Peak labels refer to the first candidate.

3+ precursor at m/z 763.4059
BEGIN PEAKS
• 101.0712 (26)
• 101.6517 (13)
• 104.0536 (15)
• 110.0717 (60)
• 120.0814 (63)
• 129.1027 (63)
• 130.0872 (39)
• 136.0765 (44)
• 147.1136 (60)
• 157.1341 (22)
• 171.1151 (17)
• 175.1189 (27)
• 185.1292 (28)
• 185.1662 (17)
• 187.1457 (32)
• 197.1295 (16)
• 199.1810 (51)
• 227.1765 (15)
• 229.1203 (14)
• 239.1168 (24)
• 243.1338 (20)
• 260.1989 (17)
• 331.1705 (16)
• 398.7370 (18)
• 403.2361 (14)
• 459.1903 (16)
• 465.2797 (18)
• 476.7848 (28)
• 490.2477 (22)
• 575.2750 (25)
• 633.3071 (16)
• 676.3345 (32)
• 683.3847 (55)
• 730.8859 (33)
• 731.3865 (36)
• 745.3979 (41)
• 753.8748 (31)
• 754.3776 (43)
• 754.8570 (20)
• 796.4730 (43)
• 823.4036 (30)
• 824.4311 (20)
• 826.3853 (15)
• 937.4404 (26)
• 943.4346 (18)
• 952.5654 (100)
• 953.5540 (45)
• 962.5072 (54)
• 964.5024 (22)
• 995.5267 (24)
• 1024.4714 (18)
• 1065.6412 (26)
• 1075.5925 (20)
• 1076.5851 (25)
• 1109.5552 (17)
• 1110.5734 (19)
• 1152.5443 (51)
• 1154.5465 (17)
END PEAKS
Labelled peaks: {"b9+": 952.57, "F immonium": 120.08, "y1-H2O+": 129.10, "y1+": 147.11, "b6+": 683.38, "y11+": 1152.54, "b7+": 796.47, "y1-NH3+": 130.09, "y6+": 676.33, "y7+": 823.40, "b9++": 476.78, "b10+": 1065.64, "y8+": 937.44, "Q immonium": 101.07, "y5+": 575.28, "b7++": 398.74, "y9+": 1024.47, "y3+": 403.24}
Proposed sequence: RAELVNLVGLAGASNFTGDQQK (0.99)
Precursor error: +1.7 ppm
Share of listed intensity explained: 41%
Bond coverage: 12 of 21
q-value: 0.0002
Taxon: Saccharomyces cerevisiae
Measured neutral mass: 2287.196 Da
Residues the ladder does not order: R1-N6, V8-G9, G12-A13, G18-D19

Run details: Species sampled: Saccharomyces cerevisiae. The sample: material: mitochondria; genotype: wild type; method: Orbitrap Exploris 480, DDA positive mode. The digestion used trypsin. Note that fragmentation was by HCD.